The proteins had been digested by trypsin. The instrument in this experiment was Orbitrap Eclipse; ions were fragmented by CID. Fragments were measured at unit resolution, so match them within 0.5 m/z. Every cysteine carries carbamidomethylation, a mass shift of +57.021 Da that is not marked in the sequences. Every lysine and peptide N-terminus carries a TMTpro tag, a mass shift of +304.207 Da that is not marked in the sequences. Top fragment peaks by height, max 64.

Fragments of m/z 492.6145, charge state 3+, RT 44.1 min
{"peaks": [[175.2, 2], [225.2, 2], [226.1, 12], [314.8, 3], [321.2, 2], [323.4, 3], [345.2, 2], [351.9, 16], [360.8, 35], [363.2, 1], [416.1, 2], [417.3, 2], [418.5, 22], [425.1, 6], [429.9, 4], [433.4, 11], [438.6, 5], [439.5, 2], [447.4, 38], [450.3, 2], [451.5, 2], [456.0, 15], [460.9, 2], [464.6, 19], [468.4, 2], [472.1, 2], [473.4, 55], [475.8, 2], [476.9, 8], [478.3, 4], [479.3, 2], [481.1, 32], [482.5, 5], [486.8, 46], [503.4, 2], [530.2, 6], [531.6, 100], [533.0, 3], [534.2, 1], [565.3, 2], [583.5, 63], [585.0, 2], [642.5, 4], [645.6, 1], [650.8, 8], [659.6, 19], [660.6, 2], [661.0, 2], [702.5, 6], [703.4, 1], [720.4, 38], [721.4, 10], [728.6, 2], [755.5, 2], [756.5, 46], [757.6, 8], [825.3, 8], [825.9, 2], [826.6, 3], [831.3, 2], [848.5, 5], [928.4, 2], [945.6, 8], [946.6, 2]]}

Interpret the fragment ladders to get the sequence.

The 3+ precursor ion, m/z 492.6145, has neutral mass 1474.822 Da.

y ions, from the C-terminus, starting at water plus a proton (19.018):
y1 175.2: +156.2 = R
y ion 583.5: +408.3 = unidentified residues
y ion 720.4: +136.9 = H
y ion 848.5: +128.1 = Q
y ion 945.6: +97.1 = P
Delta (MH+ - last y): 530.2 = tentatively E + P, or L/I + L/I, after taking off the terminal +304.21, order unknown

Stepping through the b ions from the N-terminus, beginning from a proton (1.007):
b1 418.5: +417.5 = L/I with the terminal +304.21
b2 531.6: +113.1 = L/I
b4 756.5: +224.9 = tentatively P + Q, order unknown

Result: LLPQH[408.3]R, incomplete where a mass is shown. Read L as L or I.

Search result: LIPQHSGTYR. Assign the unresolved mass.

408.3 Da is SGTY, whose residues add up to 408.164.
The peptide's calculated mass is 1474.822 Da.

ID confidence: secure, 99%
Interpreted peaks:
y1 175.2
y6-H2O^2 351.9
y6^2 360.8
b1 418.5
y7^2 425.1
b5^2 447.4
y8-H2O^2 464.6
y8^2 473.4
y4-H2O 478.3
precursor-H2O^3 486.8
a2 503.4
y9^2 530.2
b2 531.6
y5 583.5
y6-H2O 702.5
y6-H2O 13C 703.4
y6 720.4
y6 13C 721.4
b4 756.5
b4 13C 757.6
y7 848.5
y8 945.6
y8 13C 946.6